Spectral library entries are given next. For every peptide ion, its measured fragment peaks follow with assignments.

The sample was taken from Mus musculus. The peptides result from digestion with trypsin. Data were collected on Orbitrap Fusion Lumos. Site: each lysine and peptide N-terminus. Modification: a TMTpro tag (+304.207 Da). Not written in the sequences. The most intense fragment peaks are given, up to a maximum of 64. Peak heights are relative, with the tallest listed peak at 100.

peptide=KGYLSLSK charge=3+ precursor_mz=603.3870
1648.008|100
451.320|69 (y1)
571.316|54
305.214|50 (whole tag)
1205.691|49
824.007|47
230.170|45
1497.907|44
1487.873|44
538.352|40 (y2)
702.357|31
388.288|31
1495.898|30
993.546|29
1157.719|29 (b5)
1485.873|29
738.468|28 (y4)
957.601|26 (b3)
1493.890|26
323.225|25
110.071|24
1070.686|24 (b4)
1071.638|23 (y7)
1578.981|22
929.606|21 (a3)
564.404|21
233.180|18
851.552|17 (y5)
651.435|17 (y3)
442.273|17
1270.798|15 (b6)
402.216|13
369.262|13 (b1^2+)
175.119|13
1357.835|12 (b7)
713.346|12
291.182|11
793.472|10
136.075|10 (imm. Y)
894.519|10
570.358|9 (b5-18^2+)
221.640|9
896.494|9
1042.694|9 (a4)
924.485|8
788.992|8
1503.939|8
502.272|8
490.281|8
1044.563|7
482.729|7
120.080|7
348.256|7
818.512|7
678.448|7
397.773|7 (b2^2+)
915.565|7
815.439|7
688.425|6
322.240|6
376.251|6
582.399|6
667.374|6
331.125|6
Conf.: 0.99

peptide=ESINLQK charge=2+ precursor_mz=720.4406
1279.734|100
451.320|87 (y1)
748.417|81 (b4)
434.257|60 (b1)
521.289|57 (b2)
861.500|53 (b5)
230.170|50
989.560|50 (b6)
249.098|50
579.379|49 (y2)
806.505|44 (y4)
1278.736|42
305.215|41 (whole tag)
634.373|37 (b3)
692.463|31 (y3)
1006.618|27 (y6)
362.183|23
606.379|23 (a3)
490.242|20
1422.849|19
388.288|18
1210.706|18
833.505|15 (a5)
221.103|14
562.352|14 (y2-17)
1007.585|13
406.262|13 (a1)
1135.664|12
323.225|12
232.177|12
433.273|11
661.457|11
1261.716|11
878.525|10
919.589|10 (y5)
379.209|9
508.342|8
1207.697|8
711.436|8 (precursor-18^2+)
418.299|7
621.426|7
789.478|7 (y4-17)
565.363|7
564.404|7
385.240|6
762.432|6
616.362|6 (b3-18)
961.567|5 (a6)
503.279|5 (b2-18)
315.167|5 (int(SIN))
715.411|5
493.294|5 (a2)
894.520|5
561.368|5 (y2-18)
242.150|5 (int(LQ))
1249.717|4
875.516|4
462.243|4
633.388|4
703.430|4
110.070|4
851.501|4
646.367|4
546.358|4
Conf.: 0.85

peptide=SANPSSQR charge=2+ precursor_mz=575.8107
989.477|100
175.118|41 (y1)
972.458|23
557.267|22 (y5-17)
154.086|18
921.451|15
759.374|12 (y7)
918.440|12
392.246|11 (b1)
1132.604|11
463.284|11 (b2)
171.112|10
305.214|8 (whole tag)
671.310|8 (y6-17)
230.170|8
323.225|8
110.071|8
761.408|8 (b5)
846.406|7
233.180|7
848.445|7 (b6)
373.183|6 (y3-17)
158.092|6 (y1-17)
303.177|6 (y2)
372.203|6 (y3-18)
272.171|6
286.151|6 (y2-17)
513.251|6
356.157|6
1017.468|5
549.331|5 (a3)
337.693|5
216.097|5
268.141|5
363.691|5
971.468|5
327.913|5
1119.595|5
112.087|5 (imm. R-17)
540.241|5
421.898|4
830.430|4 (b6-18)
743.405|4 (b5-18)
269.123|4
1086.592|4
115.086|4
688.334|4 (y6)
390.209|4 (y3)
403.888|4
531.262|4
197.129|3
733.418|3 (a5)
489.238|3
960.468|3
248.194|3
290.145|3
338.145|3
435.287|3 (a2)
477.242|3 (y4)
507.249|3
894.334|3
815.377|3
331.317|3
456.782|3
Conf.: 0.99